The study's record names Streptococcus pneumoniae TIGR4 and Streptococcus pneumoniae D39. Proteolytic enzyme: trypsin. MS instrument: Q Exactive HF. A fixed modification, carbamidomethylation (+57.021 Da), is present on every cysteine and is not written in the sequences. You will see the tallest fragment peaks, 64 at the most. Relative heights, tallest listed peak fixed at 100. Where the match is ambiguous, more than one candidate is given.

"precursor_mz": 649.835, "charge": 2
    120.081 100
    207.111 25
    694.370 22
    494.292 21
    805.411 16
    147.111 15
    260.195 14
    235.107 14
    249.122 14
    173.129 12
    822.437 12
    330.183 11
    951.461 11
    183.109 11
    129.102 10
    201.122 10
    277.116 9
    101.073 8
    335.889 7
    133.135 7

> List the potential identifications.
LSFEQAESFLK
Posterior probability: 99%

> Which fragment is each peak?
imm. F (120.081), int SF-CO (207.111), y6+ (694.370), y4+ (494.292), y7-NH3+ (805.411), y1+ (147.111), y2+ (260.195), int SF (235.107), int FE-CO (249.122), a2+ (173.129), y7+ (822.437), b3-H2O+ (330.183), y8+ (951.461), b2-H2O+ (183.109), y1-H2O+ (129.102), b2+ (201.122), int FE (277.116)

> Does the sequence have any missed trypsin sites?
No missed cleavages.

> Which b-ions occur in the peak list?
b2.

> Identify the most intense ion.
m/z 120.081 is labelled imm. F, which refers to the immonium ion of phenylalanine.